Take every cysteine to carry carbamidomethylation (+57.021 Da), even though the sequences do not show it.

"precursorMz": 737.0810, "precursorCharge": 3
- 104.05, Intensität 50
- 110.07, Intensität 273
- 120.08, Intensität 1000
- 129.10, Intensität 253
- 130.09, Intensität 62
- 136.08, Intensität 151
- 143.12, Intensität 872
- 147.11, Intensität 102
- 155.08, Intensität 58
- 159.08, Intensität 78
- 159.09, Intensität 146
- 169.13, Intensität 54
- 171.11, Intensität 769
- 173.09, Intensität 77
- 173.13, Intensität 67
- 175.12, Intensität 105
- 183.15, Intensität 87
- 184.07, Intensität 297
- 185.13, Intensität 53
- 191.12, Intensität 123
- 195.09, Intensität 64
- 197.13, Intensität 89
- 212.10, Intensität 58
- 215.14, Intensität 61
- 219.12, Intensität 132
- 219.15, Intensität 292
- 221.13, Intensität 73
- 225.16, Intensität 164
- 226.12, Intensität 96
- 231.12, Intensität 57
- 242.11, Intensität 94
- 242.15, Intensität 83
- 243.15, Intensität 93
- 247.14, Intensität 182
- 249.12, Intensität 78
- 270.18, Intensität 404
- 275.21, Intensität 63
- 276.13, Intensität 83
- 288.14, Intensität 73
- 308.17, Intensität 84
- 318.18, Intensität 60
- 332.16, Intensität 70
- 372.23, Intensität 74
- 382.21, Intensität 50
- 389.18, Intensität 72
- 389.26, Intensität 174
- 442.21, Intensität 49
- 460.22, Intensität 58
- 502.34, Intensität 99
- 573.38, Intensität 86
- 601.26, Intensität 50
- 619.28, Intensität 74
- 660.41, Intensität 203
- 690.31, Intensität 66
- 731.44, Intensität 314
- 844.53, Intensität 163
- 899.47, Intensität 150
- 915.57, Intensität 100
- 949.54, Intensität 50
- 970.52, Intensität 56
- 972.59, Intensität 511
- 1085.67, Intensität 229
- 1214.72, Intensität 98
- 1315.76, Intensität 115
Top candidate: GIVFATGTFTEIGAIASALNKK [firm]
Mods: none
Molecular formula: C101H165N25O30
Monoisotopic mass: 2208.2154 Da
Error: +2.6 ppm
Explained intensity: 71%
Protein match: P-type Na(+) transporter (ena-1, Q1K506)
Species: Neurospora crassa
Measured neutral mass: 2208.221 Da
Stretches of unproven order: G1-I2, F4-F9
Assigned peaks: 147.11 is y1 +K, 275.21 is y2 +K, 389.26 is y3 +N, 502.34 is y4 +L, 573.38 is y5 +A, 660.41 is y6 +S, 731.44 is y7 +A, 844.53 is y8 +I, 915.57 is y9 +A, 972.59 is y10 +G, 1085.67 is y11 +I, 1214.72 is y12 +E, 1315.76 is y13 +T, 171.11 is b2 +GI, 270.18 is b3 +V, 129.10 is y1-H2O, 130.09 is y1-NH3, 372.23 is y3-NH3, 143.12 is a2, 155.08 is AT-H2O internal, 159.08 is TG internal, 173.09 is AT internal, 185.13 is AI internal, 191.12 is FA-CO internal, 219.12 is FA internal, 219.15 is VF-CO internal, 221.13 is TF-CO internal, 242.15 is IGA internal, 243.15 is NK internal, 247.14 is VF internal, 249.12 is TF internal, 318.18 is VFA internal, 120.08 is imm. F

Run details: Species of origin: Neurospora crassa. Recorded for this sample: strain: FGSC 2489; genotype: wild type; medium: Vogel's salts, pre-grown on 2% sucrose; treatment: D-galacturonic acid + L-rhamnose; dose: 1 mM each; time: 2 minute. Enzymatic digestion was performed using trypsin. MS used: Q Exactive.